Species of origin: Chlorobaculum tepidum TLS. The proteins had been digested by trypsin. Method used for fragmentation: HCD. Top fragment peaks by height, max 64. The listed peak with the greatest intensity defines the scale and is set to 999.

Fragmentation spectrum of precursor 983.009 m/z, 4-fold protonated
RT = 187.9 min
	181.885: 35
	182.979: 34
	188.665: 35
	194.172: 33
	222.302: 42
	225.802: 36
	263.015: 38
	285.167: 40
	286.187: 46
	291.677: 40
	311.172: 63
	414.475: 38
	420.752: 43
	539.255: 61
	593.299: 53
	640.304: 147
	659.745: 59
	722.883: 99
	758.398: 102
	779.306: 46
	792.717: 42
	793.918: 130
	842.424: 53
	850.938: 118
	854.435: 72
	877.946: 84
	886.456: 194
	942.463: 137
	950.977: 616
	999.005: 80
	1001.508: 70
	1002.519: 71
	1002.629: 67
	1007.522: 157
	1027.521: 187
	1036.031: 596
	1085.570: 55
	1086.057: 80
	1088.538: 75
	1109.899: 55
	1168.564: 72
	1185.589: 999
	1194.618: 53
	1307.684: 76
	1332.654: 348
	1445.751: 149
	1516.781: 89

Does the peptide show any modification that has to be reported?
None.

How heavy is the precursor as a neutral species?
First m/z − 1.00728, then × 4: 3928.007 Da.

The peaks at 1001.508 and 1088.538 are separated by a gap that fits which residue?
The gap comes to 87.030. The residue that fits is serine (S), residue mass 87.032.

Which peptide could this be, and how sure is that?
- QRPDILAAEAELHAANAEIGVATAALFPSFTLTGSYGR, probability 0.99

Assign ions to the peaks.
285.167 (b2) | 539.255 (y5) | 593.299 (y11^2) | 640.304 (y6) | 722.883 (b13^2) | 758.398 (b14^2) | 793.918 (b15^2) | 842.424 (b16-NH3^2) | 850.938 (b16^2) | 854.435 (y8) | 877.946 (b17-NH3^2) | 886.456 (b17^2) | 942.463 (b18-NH3^2) | 950.977 (b18^2) | 999.005 (b19-NH3^2) | 1001.508 (y9) | 1002.519 (y9 M+1) | 1007.522 (b19^2) | 1027.521 (b20-NH3^2) | 1036.031 (b20^2) | 1085.570 (b21^2) | 1088.538 (y10) | 1168.564 (y11-NH3) | 1185.589 (y11) | 1194.618 (b11) | 1307.684 (b12) | 1332.654 (y12) | 1445.751 (y13) | 1516.781 (y14)